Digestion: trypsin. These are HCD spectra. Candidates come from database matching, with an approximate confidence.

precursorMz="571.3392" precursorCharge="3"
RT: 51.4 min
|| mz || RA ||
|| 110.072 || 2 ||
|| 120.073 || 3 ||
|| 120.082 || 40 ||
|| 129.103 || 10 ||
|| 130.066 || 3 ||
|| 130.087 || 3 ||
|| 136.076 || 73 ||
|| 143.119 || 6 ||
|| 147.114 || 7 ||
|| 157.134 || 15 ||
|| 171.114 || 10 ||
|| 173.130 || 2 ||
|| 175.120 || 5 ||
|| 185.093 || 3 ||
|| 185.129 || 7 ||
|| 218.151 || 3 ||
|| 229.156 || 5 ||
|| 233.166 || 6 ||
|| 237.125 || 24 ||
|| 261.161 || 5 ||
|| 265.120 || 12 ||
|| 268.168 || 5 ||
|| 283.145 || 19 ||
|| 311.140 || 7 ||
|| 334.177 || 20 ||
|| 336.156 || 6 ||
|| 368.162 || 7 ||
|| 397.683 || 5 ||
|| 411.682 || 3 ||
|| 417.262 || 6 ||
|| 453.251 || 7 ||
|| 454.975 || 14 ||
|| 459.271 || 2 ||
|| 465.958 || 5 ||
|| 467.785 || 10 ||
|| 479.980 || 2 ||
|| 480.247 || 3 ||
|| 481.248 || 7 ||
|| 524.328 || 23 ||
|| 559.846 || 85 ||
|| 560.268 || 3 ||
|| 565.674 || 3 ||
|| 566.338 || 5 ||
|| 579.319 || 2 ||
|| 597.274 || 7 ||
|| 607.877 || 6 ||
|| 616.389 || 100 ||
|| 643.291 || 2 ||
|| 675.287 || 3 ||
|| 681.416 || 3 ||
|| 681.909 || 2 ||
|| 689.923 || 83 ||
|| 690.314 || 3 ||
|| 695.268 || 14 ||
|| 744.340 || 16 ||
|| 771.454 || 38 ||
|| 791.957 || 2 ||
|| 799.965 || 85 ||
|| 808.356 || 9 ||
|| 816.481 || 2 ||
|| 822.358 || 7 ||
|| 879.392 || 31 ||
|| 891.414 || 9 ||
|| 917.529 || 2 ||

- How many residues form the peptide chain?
  15 residues in total.

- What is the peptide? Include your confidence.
    LGYFLALTGFRLKGR: 0.99

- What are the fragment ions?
  120.082: imm F, 136.076: imm Y, 143.119: a2, 157.134: LA-CO internal, 171.114: b2, 175.120: y1, 185.129: LA internal, 233.166: FL-CO internal, 261.161: FL internal, 283.145: YF-CO internal, 311.140: YF internal, 334.177: b3, 368.162: GYF internal, 417.262: y7++, 453.251: a4, 459.271: y8-NH3++, 467.785: y8++, 481.248: b4, 524.328: y9++, 559.846: y10++, 607.877: y11-NH3++, 616.389: y11++, 681.416: y12-NH3++, 689.923: y12++, 771.454: y13++, 799.965: y14++, 816.481: y7-NH3, 917.529: y8-NH3

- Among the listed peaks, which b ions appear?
  b2, b3 and b4.

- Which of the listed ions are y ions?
  y1, y7, y8, y9, y10, y11, y12, y13 and y14.